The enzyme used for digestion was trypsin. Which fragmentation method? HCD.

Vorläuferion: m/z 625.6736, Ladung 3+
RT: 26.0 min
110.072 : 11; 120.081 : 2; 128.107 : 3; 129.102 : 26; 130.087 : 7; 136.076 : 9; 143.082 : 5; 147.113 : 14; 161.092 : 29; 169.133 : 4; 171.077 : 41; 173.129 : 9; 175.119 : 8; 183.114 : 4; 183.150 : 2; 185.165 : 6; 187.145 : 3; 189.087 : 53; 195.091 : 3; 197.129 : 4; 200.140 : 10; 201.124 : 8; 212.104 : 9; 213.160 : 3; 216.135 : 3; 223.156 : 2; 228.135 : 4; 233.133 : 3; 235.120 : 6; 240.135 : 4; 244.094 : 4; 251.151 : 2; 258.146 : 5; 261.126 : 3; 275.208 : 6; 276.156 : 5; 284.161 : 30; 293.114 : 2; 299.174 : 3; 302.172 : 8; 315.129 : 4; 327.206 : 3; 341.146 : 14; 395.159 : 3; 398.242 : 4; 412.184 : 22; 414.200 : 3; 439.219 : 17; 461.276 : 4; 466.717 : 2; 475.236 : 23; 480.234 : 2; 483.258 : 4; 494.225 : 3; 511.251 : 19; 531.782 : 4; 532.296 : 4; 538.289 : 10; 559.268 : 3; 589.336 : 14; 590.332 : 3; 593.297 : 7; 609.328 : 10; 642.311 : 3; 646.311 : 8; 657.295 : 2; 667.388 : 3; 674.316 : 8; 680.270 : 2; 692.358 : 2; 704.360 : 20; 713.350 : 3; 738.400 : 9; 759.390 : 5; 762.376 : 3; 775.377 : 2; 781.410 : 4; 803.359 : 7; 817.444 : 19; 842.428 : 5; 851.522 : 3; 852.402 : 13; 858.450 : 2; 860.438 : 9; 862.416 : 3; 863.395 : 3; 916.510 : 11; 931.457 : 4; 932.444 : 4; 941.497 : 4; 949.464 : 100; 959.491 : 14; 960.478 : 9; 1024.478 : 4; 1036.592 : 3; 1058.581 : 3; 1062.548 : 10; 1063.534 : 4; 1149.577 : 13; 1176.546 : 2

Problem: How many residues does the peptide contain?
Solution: Residues: 18.

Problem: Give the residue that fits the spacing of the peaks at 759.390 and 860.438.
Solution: Observed 101.048, residue mass 101.048, matched to threonine (T).

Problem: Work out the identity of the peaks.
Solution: 147.113 is y(1)+, 275.208 is y(2)+, 461.276 is y(4)+, 589.336 is y(6)+, 704.360 is y(7)+, 817.444 is y(8)+, 916.510 is y(9)+, 781.410 is y(15)++, 201.124 is b(2)+, 759.390 is b(7)+, 860.438 is b(8)+, 1058.581 is b(10)+, 129.102 is y(1)-H2O+, 130.087 is y(1)-NH3+, 258.146 is y(5)-NH3++, 183.114 is b(2)-H2O+, 842.428 is b(8)-H2O+, 941.497 is b(9)-H2O+, 173.129 is a(2)+

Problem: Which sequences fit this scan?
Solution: VTISKDDTVVLDGAGEKK (99%)

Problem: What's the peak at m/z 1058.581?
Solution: You are looking at b(10)+ at m/z 1058.581, which corresponds to the first 10 residues (VTISKDDTVV), charge 1+.

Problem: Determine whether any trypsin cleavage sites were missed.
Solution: Yes, 2: after K5 and K17.